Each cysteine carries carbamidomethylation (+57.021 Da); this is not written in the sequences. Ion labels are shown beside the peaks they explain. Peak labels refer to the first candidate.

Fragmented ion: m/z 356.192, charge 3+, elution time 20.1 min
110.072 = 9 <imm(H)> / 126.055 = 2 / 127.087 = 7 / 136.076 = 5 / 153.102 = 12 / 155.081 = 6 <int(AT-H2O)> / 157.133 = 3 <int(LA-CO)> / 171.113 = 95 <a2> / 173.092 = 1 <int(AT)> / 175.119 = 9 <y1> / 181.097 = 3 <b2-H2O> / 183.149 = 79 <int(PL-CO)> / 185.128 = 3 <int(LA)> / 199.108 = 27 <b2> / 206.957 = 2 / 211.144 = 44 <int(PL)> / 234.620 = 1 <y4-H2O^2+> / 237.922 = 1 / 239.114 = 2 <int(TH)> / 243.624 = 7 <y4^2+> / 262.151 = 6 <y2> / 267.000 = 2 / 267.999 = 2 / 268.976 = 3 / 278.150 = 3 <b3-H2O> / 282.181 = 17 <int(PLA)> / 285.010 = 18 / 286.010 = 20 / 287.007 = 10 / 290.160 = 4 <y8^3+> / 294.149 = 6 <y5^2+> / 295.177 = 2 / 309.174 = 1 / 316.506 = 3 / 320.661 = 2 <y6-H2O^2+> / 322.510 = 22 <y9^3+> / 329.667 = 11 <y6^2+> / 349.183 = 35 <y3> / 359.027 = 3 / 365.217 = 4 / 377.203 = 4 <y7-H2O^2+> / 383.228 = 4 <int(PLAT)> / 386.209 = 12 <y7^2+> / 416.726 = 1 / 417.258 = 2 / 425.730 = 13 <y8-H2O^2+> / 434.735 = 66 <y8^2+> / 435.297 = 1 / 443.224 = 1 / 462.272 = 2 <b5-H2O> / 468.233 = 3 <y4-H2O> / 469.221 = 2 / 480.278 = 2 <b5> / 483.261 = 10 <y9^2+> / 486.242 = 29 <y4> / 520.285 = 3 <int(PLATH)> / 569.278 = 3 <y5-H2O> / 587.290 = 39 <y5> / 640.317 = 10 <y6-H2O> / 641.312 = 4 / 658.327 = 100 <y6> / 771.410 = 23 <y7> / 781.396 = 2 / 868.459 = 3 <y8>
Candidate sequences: {"TPPLATHSSR": "very high"}
Modified residues: none; Monoisotopic mass: 1065.5567 Da; Matched intensity: 86%; Cleavages seen: 9 of 9; Organism: Homo sapiens; Observed mass: 1065.554 Da

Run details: The sample was obtained from Homo sapiens. Fragmentation: HCD.